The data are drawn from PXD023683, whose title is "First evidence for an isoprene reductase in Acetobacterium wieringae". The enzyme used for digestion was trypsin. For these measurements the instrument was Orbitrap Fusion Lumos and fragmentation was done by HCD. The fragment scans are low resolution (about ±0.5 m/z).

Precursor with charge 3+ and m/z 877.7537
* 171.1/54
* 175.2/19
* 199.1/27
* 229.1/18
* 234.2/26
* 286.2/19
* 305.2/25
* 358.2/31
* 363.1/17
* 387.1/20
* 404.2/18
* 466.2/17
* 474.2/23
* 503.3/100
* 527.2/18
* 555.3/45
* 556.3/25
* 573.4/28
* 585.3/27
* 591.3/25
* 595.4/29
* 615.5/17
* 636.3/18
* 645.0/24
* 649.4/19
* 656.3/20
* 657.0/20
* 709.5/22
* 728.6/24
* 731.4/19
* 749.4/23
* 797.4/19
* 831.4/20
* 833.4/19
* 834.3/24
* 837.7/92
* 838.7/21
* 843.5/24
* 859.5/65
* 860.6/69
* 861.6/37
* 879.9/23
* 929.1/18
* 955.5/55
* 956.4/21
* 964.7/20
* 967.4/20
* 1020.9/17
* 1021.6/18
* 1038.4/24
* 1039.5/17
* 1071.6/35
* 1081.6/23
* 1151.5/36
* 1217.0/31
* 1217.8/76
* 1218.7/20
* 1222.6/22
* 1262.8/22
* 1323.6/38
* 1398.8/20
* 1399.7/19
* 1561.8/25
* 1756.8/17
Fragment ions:
- y7, 955.5
- a2, 171.1
- y21++, 1217.0
- y4, 595.4
- b2, 199.1
- y12 or b15, 1561.8
- b6, 591.3
- y5, 709.5
- y7 iso1, 956.4
- y10++, 656.3
- y16++, 964.7
- y11, 1398.8
- y1, 175.2
- y11 iso1, 1399.7
- y15++, 929.1
- y3, 466.2
- y17++, 1020.9
Best candidate: VVGGDYLATGHYSQIDFVNEQYR - 0.99
Theoretical neutral mass: 2630.2401 Da
Mass error: -0.3 ppm
Bonds covered: 11 of 22
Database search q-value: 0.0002
Order taken from the database: G3-Y6, T9-Y12, Q14-D16, F17-V18, Q21-Y22